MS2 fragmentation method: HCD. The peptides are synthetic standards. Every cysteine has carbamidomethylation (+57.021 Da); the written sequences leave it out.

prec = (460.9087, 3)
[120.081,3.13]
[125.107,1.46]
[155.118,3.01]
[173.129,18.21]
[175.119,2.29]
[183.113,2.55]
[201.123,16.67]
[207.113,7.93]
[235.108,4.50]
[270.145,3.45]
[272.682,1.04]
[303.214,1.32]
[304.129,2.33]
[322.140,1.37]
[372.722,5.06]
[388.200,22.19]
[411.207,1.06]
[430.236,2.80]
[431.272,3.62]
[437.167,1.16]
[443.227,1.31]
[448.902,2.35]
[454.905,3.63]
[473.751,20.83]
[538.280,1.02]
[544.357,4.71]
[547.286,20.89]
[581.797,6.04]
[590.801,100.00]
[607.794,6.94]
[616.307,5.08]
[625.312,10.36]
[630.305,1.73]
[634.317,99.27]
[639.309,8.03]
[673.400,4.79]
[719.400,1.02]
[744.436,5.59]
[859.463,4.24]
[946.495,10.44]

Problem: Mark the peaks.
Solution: imm F (120.081), a2 (173.129), y1 (175.119), b2-H2O (183.113), b2 (201.123), int. SF-CO (207.113), int. SF (235.108), b3-H2O (270.145), y4 2+ (272.682), y2 (303.214), int. SSF-H2O (304.129), int. SSF (322.140), y6 2+ (372.722), y7 2+ (430.236), y3 (431.272), int. SFSD (437.167), precursor-H2O 3+ (454.905), y8 2+ (473.751), y9-H2O 2+ (538.280), y4 (544.357), y9 2+ (547.286), y10-H2O 2+ (581.797), y10 2+ (590.801), y11-H2O 2+ (625.312), y11 2+ (634.317), y5 (673.400), y6 (744.436), y7 (859.463), y8 (946.495)

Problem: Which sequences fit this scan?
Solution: LSSFSDAEIQKR
Match confidence: near certain, 99%
Could also be: none close

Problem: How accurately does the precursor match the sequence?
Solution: Theoretical m/z 460.9088; mass error -0.2 ppm.

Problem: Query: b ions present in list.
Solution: b2.

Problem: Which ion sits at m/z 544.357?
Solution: Peak at m/z 544.357, assigned y4: the last 4 residues (IQKR), charge 1+.

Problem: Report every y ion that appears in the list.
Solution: y1, y2, y3, y4, y5, y6, y7, y8, y9, y10 and y11.